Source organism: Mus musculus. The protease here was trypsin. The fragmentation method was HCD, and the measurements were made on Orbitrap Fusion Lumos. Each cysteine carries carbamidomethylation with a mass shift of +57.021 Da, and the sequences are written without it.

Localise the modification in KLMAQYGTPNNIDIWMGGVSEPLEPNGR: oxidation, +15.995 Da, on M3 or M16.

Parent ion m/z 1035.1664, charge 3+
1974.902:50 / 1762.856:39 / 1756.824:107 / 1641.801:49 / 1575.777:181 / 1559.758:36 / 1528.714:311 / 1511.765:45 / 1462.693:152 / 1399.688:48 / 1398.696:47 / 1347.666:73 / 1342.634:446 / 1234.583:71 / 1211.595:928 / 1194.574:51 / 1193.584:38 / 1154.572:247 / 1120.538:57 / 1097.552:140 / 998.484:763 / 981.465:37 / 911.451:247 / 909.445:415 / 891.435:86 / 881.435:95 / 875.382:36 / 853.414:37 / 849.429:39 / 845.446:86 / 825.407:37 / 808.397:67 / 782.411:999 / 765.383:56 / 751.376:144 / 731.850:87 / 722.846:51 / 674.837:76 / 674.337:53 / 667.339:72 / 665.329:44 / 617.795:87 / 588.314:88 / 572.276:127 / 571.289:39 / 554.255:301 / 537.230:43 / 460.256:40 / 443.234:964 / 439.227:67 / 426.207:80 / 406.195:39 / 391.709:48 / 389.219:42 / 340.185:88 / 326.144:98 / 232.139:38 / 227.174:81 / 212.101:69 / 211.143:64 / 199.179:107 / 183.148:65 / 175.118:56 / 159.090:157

The evidence from b8 at 909.445, y13 at 1342.634 and y14 at 1528.714 fits M3 and not M16. Position of the modification: M3. Written out: KLM[Oxidation]AQYGTPNNIDIWMGGVSEPLEPNGR.

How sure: 0.99
Labelled peaks: 175.118 y1; 232.139 y2; 443.234 y4; 572.276 y5; 782.411 y7; 391.709 y7 2+; 911.451 y8; 998.484 y9; 1097.552 y10; 1154.572 y11; 1211.595 y12; 1342.634 y13; 1528.714 y14; 1641.801 y15; 1756.824 y16; 389.219 b3; 460.256 b4; 588.314 b5; 751.376 b6; 808.397 b7; 909.445 b8; 1120.538 b10; 1234.583 b11; 617.795 b11 2+; 1347.666 b12; 674.337 b12 2+; 1462.693 b13; 731.850 b13 2+; 1575.777 b14; 881.435 b15 2+; 426.207 y4-NH3; 765.383 y7-NH3; 981.465 y9-NH3; 1193.584 y12-H2O; 1194.574 y12-NH3; 571.289 b5-NH3; 845.446 b8-CH4SO; 891.435 b8-H2O; 665.329 b12-H2O 2+; 1398.696 b13-CH4SO; 722.846 b13-H2O 2+; 183.148 internal PL-CO; 211.143 internal PL; 212.101 internal PN; 326.144 internal PNN; 340.185 internal EPL; 439.227 internal PNNI; 554.255 internal PNNID; 667.339 internal PNNIDI; 159.090 imm(W); 674.837 b12 2+ M+1; 1399.688 b13-CH4SO M+1